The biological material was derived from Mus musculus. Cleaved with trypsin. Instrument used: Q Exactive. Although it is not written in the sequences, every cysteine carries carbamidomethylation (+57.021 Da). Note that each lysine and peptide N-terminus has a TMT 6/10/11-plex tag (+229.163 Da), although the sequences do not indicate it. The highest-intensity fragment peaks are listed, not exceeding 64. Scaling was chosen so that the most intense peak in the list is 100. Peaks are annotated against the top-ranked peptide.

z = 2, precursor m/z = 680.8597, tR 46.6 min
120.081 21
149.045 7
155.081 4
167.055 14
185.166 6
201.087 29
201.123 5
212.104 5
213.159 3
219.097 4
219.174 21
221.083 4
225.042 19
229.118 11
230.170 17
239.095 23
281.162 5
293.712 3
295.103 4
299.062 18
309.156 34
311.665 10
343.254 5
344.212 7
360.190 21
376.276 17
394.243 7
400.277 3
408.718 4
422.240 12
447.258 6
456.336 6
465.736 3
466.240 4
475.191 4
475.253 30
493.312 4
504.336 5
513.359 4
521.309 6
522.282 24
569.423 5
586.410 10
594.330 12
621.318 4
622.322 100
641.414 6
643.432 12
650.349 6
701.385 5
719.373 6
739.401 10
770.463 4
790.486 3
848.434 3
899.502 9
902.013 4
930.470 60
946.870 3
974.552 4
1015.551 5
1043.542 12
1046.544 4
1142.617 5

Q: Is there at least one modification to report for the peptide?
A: No modifications to list.

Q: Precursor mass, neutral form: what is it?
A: 1359.705 Da = 2 × (m/z − 1.00728).

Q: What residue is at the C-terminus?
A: Alanine (A)

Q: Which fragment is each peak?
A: 120.08 = imm. F, 185.17 = internal LV-28, 201.09 = y2-18, 201.12 = internal VE-28, 212.10 = internal PN, 213.16 = internal LV, 219.10 = y2, 229.12 = internal VE, 230.17 = tag ion, 309.16 = internal PPN, 344.21 = b1, 422.24 = internal PPNL, 447.26 = a2, 475.25 = b2, 521.31 = internal PPNLV, 594.33 = a3, 622.32 = b3, 650.35 = internal PPNLVE, 719.37 = b4, 739.40 = y7, 930.47 = b6, 1142.62 = b8

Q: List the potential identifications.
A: NMFPPNLVEA
Certainty: 99%

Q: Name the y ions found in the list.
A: y2 and y7.